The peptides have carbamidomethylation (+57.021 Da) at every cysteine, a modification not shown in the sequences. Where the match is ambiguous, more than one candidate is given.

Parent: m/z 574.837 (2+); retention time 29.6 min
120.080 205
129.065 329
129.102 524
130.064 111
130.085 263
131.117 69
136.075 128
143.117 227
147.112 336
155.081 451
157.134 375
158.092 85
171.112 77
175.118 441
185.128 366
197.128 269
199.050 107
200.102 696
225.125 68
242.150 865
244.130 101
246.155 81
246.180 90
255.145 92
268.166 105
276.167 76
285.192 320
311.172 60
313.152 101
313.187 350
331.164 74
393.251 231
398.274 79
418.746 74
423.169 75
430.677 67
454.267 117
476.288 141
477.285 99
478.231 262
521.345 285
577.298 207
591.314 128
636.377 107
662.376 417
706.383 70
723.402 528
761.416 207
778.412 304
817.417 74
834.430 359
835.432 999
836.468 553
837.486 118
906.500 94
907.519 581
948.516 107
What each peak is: 242.150: b3+; 907.519: y8+; 723.402: y6+; 129.102: y1-H2O+; 313.187: b4+; 147.112: y1+; 129.065: b2+; 285.192: a4+; 521.345: y4+; 130.085: y1-NH3+; 478.231: internal SDKF; 393.251: y3+; 120.080: immonium F; 454.267: y8++; 636.377: y5+; 246.180: y2+; 418.746: y7++; 706.383: y6-NH3+
Potential peptides:
1) AGIALSDKFVK [firm, 99%]
PTMs: none; Formula: C53H89N13O15; Calculated monoisotopic mass: 1147.6601 Da; Intensity explained: 40%; Bonds covered: 9 of 10; Measured neutral mass: 1147.659 Da; Residues whose order the peaks leave open: A1-G2

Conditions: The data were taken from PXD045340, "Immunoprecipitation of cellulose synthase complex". The analysed material came from Arabidopsis thaliana. Recorded for this sample: material: seedlings; genotype: expressing LTi6b-GFP; treatment: control bait LTi6b-GFP; time: 10 days old; extract: GFP-Trap immunoprecipitation, on-bead trypsin digest. Enzymatic digestion was performed using trypsin. The spectra come from Q Exactive, and fragmentation was by HCD.